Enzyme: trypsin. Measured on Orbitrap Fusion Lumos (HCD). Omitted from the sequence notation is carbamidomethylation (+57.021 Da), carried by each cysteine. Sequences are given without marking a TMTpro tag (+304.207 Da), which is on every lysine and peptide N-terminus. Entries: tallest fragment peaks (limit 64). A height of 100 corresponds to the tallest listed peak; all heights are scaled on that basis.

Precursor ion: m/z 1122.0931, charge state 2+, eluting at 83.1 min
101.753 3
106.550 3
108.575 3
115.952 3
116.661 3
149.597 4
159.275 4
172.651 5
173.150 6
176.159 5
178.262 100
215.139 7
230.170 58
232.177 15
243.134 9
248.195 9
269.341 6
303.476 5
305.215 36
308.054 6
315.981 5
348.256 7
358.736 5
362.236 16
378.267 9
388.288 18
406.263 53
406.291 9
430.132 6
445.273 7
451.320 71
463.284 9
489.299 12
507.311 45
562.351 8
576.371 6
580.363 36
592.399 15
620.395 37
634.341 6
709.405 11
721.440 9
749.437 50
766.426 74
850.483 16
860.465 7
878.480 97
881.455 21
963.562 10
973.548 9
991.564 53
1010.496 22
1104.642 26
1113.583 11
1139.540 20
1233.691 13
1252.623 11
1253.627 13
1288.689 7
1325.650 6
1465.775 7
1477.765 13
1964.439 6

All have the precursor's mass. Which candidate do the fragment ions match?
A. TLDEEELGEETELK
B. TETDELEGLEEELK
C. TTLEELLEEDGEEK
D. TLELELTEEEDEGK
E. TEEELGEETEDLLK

Choose C, TTLEELLEEDGEEK.

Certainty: 99%
Peak identities:
878.480	b5+
766.426	y4+
451.320	y1+
991.564	b6+
406.263	b1+
749.437	b4+
507.311	b2+
620.395	b3+
580.363	y2+
305.215	intact tag
1104.642	b7+
1010.496	y6+
881.455	y5+
1139.540	y7+
850.483	a5+
592.399	a3+
1233.691	b8+
1253.627	y8+ isotope
1477.765	b10+
489.299	b2-H2O+
1252.623	y8+
709.405	y3+
1113.583	p-NH3++
963.562	a6+
243.134	internal LE
721.440	a4+
973.548	b6-H2O+
378.267	a1+
562.351	y2-H2O+
860.465	b5-H2O+
215.139	internal TL